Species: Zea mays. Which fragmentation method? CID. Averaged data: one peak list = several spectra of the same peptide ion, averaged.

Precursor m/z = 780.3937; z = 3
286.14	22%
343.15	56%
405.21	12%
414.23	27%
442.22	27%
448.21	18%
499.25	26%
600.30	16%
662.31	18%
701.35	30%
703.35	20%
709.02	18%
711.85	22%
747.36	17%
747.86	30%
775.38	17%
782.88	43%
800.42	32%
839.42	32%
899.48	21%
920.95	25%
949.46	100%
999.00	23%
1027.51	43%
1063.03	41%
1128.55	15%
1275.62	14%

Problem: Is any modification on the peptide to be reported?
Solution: No modification to report.

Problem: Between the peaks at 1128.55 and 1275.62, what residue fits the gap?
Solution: The residue mass of phenylalanine (F) is 147.07, which matches the gap of 147.07.

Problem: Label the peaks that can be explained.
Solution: 949.46 [y18++], 343.15 [b4+], 1027.51 [y20++], 782.88 [y15++], 1063.03 [y21++], 800.42 [y8+], 839.42 [y16++], 701.35 [y7+], 442.22 [b5+], 414.23 [a5+], 499.25 [b6+], 920.95 [y17++], 999.00 [y19++], 286.14 [b3+], 711.85 [y13++], 899.48 [y9+], 709.02 [y21+++], 662.31 [b7+], 775.38 [b8+], 747.36 [y14++], 600.30 [y6+], 1128.55 [y11+], 1275.62 [y12+], 405.21 [internal GYIA]

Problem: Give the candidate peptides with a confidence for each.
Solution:
  DVAGVGYIAAFFNDVVTTHGSAK [99%]